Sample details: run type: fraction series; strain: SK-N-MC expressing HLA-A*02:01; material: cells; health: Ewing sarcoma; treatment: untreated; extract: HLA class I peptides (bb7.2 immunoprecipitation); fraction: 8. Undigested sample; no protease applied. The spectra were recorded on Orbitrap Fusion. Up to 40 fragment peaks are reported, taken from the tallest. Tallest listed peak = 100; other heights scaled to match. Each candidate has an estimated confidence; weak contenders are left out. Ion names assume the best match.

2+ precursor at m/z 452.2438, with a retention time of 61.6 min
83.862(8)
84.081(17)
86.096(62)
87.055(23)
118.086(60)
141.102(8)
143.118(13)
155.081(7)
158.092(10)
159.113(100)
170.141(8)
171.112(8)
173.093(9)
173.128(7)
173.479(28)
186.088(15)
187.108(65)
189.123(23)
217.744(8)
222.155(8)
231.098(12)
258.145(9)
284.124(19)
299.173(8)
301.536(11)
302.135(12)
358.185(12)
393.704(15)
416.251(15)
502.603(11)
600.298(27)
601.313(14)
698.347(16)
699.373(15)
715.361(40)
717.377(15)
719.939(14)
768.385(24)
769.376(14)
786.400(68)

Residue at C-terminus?
Valine [V].

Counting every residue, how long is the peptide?
Its length is 9 residues.

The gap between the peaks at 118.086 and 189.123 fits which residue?
Measured gap 71.037 versus residue mass 71.037: a match to alanine (A).

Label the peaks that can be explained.
118.086 -> y1 +V, 189.123 -> y2 +A, 416.251 -> y4 +LN, 717.377 -> y7 +ATE, 187.108 -> b2 +SV, 258.145 -> b3 +A, 601.313 -> b6 +TEL, 715.361 -> b7 +N, 786.400 -> b8 +A, 171.112 -> y2-H2O, 699.373 -> y7-H2O, 768.385 -> b8-H2O, 769.376 -> b8-NH3, 159.113 -> a2, 155.081 -> internal AT-H2O, 158.092 -> internal NA-CO, 173.093 -> internal AT, 186.088 -> internal NA, 231.098 -> internal TE, 284.124 -> internal ATE-H2O, 299.173 -> internal LNA, 302.135 -> internal ATE, 86.096 -> Imm-L/I, 87.055 -> Imm-N

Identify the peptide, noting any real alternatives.
SVATELNAV - near certain, 99%